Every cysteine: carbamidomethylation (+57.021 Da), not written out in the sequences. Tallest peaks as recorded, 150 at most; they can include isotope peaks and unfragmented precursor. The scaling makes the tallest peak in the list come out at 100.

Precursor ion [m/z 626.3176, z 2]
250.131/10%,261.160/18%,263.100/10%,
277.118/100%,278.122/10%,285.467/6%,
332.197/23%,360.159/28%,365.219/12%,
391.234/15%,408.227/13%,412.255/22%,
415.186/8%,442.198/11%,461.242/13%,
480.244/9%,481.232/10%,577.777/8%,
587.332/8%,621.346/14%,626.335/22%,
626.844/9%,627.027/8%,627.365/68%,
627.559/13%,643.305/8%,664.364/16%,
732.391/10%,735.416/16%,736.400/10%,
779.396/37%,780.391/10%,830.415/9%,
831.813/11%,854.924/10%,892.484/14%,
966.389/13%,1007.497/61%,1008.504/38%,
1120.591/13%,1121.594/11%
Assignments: [(365.219, "y3"), (480.244, "y4"), (664.364, "y6"), (779.396, "y7"), (892.484, "y8"), (1007.497, "y9"), (1120.591, "y10"), (360.159, "b3"), (415.186, "int. DLDA"), (1008.504, "y9 13C"), (1121.594, "y10 13C")]
Best match: MLDLDALDFAK
Confidence: confident
Also possible: none
Modifications: none
Calculated mass: 1250.6217 Da
Bonds covered: 7 of 10
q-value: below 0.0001
Protein: Histidine biosynthesis bifunctional protein HisIE (hisI, Q1D4M6)
Position in protein: 1-11
Species: Myxococcus xanthus
Measured neutral mass: 1250.621 Da

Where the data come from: The specimen is from Myxococcus xanthus DK 1622. Enzymatic digestion was performed using trypsin. The fragmentation method was HCD, and the measurements were made on Orbitrap Exploris 480.